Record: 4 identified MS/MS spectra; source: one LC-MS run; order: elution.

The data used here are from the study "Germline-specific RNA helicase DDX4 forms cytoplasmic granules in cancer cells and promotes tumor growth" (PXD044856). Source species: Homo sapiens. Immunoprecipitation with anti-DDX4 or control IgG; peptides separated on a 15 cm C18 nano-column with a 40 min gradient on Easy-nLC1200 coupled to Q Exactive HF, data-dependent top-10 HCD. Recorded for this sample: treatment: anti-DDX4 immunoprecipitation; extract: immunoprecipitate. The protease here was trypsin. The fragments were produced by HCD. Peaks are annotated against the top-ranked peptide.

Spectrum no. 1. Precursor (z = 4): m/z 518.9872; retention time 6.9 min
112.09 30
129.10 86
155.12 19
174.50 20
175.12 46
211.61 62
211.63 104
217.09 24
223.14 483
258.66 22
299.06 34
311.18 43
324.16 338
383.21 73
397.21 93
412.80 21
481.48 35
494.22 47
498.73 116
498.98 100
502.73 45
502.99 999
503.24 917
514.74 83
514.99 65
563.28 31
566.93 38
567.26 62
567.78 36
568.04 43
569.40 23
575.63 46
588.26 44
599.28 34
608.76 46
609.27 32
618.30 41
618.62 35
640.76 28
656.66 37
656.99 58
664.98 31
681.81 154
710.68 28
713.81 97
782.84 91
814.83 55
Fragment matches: 175.12 -> y(1) +R | 223.14 -> y(3)²⁺ +NR | 324.16 -> y(5)²⁺ +SD | 502.73 -> y(8)²⁺ +QND | 567.26 -> y(9)²⁺ +E | 640.76 -> y(10)²⁺ +M[Oxidation] | 588.26 -> y(15)³⁺ | 311.18 -> b(3) +GPR | 397.21 -> b(8)²⁺ | 599.28 -> b(11)²⁺ +M[Oxidation]EQ | 713.81 -> b(13)²⁺ +ND | 814.83 -> b(15)²⁺ +SD | 494.22 -> y(8)-NH3²⁺ | 502.99 -> prec-CH4SO⁴⁺ | 514.74 -> prec-NH3⁴⁺ | 112.09 -> imm R-NH3 | 503.24 -> prec-CH4SO⁴⁺ isotope | 514.99 -> prec-NH3⁴⁺ isotope
Assignment: GPRPGRGDM[Oxidation]EQNDSDNRR
Certainty: strong
Mods: oxidation on M9
Mass error: -0.2 ppm

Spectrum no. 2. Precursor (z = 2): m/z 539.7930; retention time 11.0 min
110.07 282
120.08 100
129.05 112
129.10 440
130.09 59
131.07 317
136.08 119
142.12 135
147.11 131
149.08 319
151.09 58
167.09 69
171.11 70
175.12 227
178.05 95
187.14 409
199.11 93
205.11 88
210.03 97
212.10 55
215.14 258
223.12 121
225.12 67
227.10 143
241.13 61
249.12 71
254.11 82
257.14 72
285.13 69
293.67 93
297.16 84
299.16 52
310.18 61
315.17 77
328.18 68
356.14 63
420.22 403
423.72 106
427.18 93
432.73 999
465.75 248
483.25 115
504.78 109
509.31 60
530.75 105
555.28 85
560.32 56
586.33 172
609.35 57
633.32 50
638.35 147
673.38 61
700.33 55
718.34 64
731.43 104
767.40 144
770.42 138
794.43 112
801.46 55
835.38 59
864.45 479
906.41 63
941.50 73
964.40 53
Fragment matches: 147.11 -> y(1) +K | 310.18 -> y(2) +Y | 509.31 -> y(4) +AK | 638.35 -> y(5) +E | 767.40 -> y(6) +E | 864.45 -> y(7) +P | 432.73 -> y(7)²⁺ | 483.25 -> y(8)²⁺ +T | 215.14 -> b(2) +IT | 129.10 -> y(1)-H2O | 130.09 -> y(1)-NH3 | 423.72 -> y(7)-H2O²⁺ | 187.14 -> a(2) | 356.14 -> int PEE | 427.18 -> int PEEA | 555.28 -> int PEEAK | 718.34 -> int PEEAKY | 136.08 -> imm Y
Assignment: ITPEEAKYK
Certainty: very strong
Mods: none
Mass error: +0.8 ppm

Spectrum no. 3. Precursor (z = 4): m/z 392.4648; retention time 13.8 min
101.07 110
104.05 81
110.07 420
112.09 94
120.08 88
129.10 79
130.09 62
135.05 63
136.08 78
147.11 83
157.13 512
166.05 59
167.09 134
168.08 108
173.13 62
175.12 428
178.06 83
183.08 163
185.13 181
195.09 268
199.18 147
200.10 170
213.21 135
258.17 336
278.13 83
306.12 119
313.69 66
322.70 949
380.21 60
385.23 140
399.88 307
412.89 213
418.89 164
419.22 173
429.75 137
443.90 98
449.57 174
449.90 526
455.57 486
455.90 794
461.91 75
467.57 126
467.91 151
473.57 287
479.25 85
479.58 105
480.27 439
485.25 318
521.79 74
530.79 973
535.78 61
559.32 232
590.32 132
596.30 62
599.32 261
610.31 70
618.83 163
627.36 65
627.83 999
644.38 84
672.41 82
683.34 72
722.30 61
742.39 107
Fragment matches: 175.12 -> y(1) +R | 258.17 -> y(4)²⁺ +LAR | 644.38 -> y(5) +E | 322.70 -> y(5)²⁺ | 380.21 -> y(6)²⁺ +D | 429.75 -> y(7)²⁺ +V | 480.27 -> y(8)²⁺ +T | 530.79 -> y(9)²⁺ +T | 599.32 -> y(10)²⁺ +H | 399.88 -> y(10)³⁺ | 627.83 -> y(11)²⁺ +G | 418.89 -> y(11)³⁺ | 485.25 -> y(13)³⁺ +AQ | 185.13 -> b(2) +LA | 385.23 -> y(3)-NH3 | 627.36 -> y(5)-NH3 | 313.69 -> y(5)-H2O²⁺ | 742.39 -> y(6)-NH3 | 521.79 -> y(9)-H2O²⁺ | 683.34 -> y(12)-NH3²⁺ | 157.13 -> a(2) | 167.09 -> int GH-CO | 195.09 -> int GH | 200.10 -> int AQ | 101.07 -> imm Q | 110.07 -> imm H | 112.09 -> imm R-NH3 | 419.22 -> y(11)³⁺ isotope
Assignment: LAQGHTTVDELARR
Certainty: very strong
Mods: none
Mass error: +1.7 ppm

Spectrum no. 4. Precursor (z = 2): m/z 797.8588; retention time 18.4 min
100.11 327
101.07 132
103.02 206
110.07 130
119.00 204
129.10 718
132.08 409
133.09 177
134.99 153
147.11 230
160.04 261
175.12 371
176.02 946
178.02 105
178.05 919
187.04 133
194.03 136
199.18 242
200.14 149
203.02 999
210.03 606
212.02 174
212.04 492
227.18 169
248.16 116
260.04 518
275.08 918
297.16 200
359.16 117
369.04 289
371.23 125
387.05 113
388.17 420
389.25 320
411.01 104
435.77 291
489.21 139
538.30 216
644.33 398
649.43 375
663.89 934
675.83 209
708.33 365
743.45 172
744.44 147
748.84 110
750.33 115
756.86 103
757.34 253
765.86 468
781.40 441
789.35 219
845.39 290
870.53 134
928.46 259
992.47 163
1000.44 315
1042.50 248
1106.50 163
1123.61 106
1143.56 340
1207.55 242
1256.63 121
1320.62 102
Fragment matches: 175.12 -> y(1) +R | 389.25 -> y(3) +LT | 708.33 -> y(6) +GM[Oxidation]D | 845.39 -> y(7) +H | 992.47 -> y(8) +F | 1106.50 -> y(9) +N | 1207.55 -> y(10) +T | 1320.62 -> y(11) +L | 275.08 -> b(2) +NC[Carbamidomethyl] | 388.17 -> b(3) +L | 489.21 -> b(4) +T | 750.33 -> b(6) +NF | 644.33 -> y(6)-CH4SO | 781.40 -> y(7)-CH4SO | 928.46 -> y(8)-CH4SO | 1042.50 -> y(9)-CH4SO | 1143.56 -> y(10)-CH4SO | 1256.63 -> y(11)-CH4SO | 765.86 -> prec-CH4SO²⁺ | 789.35 -> prec-NH3²⁺ | 110.07 -> imm H
Assignment: NC[Carbamidomethyl]LTNFHGM[Oxidation]DLTR
Certainty: very strong
Mods: carbamidomethylation on C2 and oxidation on M9
Mass error: +0.2 ppm